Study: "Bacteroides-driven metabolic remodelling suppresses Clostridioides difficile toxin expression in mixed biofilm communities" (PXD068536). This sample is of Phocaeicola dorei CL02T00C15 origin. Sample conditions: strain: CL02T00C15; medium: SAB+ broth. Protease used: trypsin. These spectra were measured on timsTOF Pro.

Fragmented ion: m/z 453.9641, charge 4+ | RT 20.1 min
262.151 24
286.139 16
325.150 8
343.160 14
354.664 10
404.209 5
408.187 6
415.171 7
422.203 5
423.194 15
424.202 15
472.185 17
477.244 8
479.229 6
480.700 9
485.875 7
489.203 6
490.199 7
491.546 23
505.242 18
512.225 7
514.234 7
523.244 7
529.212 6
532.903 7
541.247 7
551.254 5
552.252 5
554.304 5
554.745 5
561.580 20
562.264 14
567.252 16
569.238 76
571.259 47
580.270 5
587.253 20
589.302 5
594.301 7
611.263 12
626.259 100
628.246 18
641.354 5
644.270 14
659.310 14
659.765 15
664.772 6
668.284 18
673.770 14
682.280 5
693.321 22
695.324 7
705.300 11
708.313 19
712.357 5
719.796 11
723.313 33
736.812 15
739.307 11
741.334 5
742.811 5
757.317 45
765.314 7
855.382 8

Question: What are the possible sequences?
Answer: INIHNNFDHHGHDSR [0.99]

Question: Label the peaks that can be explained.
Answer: y2 at 262.151; y6^2 at 354.664; y7^2 at 423.194; y8-NH3^2 at 472.185; y8^2 at 480.700; y12^3 at 491.546; y4 at 514.234; y14^3 at 567.252; y5 at 571.259; y10^2 at 611.263; y11-NH3^2 at 659.765; y11^2 at 668.284; y6 at 708.313; y12^2 at 736.812